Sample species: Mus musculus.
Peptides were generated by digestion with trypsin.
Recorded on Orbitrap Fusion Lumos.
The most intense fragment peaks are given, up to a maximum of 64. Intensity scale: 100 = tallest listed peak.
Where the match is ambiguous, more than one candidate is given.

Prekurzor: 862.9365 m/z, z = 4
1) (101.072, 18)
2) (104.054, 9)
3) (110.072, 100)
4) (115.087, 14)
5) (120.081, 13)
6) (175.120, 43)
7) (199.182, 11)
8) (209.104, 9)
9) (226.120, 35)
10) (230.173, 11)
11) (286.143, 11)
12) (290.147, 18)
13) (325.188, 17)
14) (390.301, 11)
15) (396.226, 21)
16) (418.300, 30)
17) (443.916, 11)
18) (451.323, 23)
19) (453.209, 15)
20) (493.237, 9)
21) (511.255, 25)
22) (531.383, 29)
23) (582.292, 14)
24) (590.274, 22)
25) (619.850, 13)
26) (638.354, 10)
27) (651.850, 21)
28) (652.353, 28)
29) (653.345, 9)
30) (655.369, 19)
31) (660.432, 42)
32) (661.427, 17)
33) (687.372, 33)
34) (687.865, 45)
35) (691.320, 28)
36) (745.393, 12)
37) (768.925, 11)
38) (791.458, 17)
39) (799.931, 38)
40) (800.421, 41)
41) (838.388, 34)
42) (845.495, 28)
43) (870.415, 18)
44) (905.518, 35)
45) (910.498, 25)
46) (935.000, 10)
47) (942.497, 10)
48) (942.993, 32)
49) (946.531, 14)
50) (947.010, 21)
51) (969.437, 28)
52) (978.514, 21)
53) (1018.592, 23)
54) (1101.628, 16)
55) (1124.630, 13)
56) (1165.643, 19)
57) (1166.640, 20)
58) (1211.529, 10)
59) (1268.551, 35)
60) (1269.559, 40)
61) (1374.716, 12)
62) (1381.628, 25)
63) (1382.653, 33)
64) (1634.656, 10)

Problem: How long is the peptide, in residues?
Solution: 27 residues in total.

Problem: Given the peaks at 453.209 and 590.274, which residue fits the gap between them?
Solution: gap=137.065; residue=histidine (H); residue mass=137.059

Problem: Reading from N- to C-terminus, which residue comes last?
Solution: R, arginine.

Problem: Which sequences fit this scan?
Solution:
  (+304.21)-LLEMNLM(+15.99)HAPQVADAILGNQMFTHYDR, 0.99

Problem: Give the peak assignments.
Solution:
* 175.120 = y1+
* 290.147 = y2+
* 453.209 = y3+
* 590.274 = y4+
* 691.320 = y5+
* 838.388 = y6+
* 969.437 = y7+
* 1211.529 = y9+
* 1268.551 = y10+
* 1381.628 = y11+
* 418.300 = b1+
* 531.383 = b2+
* 660.432 = b3+
* 791.458 = b4+
* 905.518 = b5+
* 1018.592 = b6+
* 1165.643 = b7+
* 651.850 = b8++
* 687.372 = b9++
* 799.931 = b11++
* 942.497 = b14++
* 1101.628 = b7-CH4SO+
* 390.301 = a1+
* 209.104 = internal HA
* 226.120 = internal PQ
* 286.143 = internal VAD
* 325.188 = internal PQV
* 396.226 = internal APQV
* 511.255 = internal PQVAD
* 582.292 = internal PQVADA
* 101.072 = Q immonium
* 104.054 = M immonium
* 110.072 = H immonium
* 120.081 = F immonium
* 652.353 = b8++ M+1
* 1166.640 = b7+ M+1
* 1269.559 = y10+ M+1

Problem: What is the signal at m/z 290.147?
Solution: The peak at m/z 290.147 is y2+: the last 2 residues (DR), charge 1+.